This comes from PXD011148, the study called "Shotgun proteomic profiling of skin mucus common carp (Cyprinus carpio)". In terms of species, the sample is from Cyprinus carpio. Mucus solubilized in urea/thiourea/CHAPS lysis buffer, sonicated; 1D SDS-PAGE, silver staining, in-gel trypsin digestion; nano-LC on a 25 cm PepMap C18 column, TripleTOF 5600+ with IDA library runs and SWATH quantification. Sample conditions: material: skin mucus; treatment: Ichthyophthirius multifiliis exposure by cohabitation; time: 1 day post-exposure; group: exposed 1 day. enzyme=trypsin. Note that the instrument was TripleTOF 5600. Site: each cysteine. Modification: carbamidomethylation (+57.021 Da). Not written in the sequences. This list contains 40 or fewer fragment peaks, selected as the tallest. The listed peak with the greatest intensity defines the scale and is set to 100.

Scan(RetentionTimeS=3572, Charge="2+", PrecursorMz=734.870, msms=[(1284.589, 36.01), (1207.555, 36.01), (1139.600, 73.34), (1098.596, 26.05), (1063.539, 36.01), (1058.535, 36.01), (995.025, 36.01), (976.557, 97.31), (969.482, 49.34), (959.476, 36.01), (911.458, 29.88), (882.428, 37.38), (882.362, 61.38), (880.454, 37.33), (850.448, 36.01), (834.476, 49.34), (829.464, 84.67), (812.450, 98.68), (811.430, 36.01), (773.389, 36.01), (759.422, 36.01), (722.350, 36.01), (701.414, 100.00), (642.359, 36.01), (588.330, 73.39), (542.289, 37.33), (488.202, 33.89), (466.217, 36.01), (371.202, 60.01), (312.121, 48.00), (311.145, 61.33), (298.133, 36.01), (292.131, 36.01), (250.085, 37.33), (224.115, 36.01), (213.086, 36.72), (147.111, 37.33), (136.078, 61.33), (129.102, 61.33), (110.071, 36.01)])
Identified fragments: y1 147.111 | y5 588.330 | y6 701.414 | y7 829.464 | y9 1139.600 | y1-H2O 129.102 | y7-NH3 812.450 | b3-H2O 312.121 | immonium Y 136.078
Call: EAEYFQLQELAK - 99%
PTMs: none; Chemical formula: C67H101N15O22; Monoisotopic mass: 1467.7246 Da; Cleavages seen: 5 of 11; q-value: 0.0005; Taxon: Cyprinus carpio; Neutral mass: 1467.725 Da; Residues the ladder does not order: E1-E3, Y4-F5, Q8-A11